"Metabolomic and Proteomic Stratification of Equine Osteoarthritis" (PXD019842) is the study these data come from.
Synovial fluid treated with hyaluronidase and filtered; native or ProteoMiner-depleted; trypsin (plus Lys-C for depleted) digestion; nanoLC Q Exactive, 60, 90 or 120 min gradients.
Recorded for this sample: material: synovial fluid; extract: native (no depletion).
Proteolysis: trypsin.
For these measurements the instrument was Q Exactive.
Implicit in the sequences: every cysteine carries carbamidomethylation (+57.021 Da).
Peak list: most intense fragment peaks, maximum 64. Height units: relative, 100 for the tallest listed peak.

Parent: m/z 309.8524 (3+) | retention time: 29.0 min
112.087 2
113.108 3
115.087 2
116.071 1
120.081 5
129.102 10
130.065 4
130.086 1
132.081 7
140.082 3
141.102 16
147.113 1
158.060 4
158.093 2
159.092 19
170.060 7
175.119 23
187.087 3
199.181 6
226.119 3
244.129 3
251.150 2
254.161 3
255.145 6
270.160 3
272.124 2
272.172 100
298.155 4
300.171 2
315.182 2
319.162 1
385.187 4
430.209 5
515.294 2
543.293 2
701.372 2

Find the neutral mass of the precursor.
The expression (m/z − 1.00728) × 3 evaluates to 926.535 Da.

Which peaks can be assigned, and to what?
112.087 → imm(R-NH3)
158.093 → y1-NH3
159.092 → imm(W)
175.119 → y1
199.181 → a2
244.129 → internal KD
254.161 → y2-H2O
255.145 → y2-NH3
272.172 → y2
300.171 → internal LW
315.182 → internal WK
430.209 → internal WKD
515.294 → y4
543.293 → internal LWKD
701.372 → y5

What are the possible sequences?
1) LLWKDPR, probability 0.98

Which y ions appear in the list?
y1, y2, y4 and y5.

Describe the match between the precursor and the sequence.
By calculation the m/z is 309.8519, which means an error of +1.7 ppm.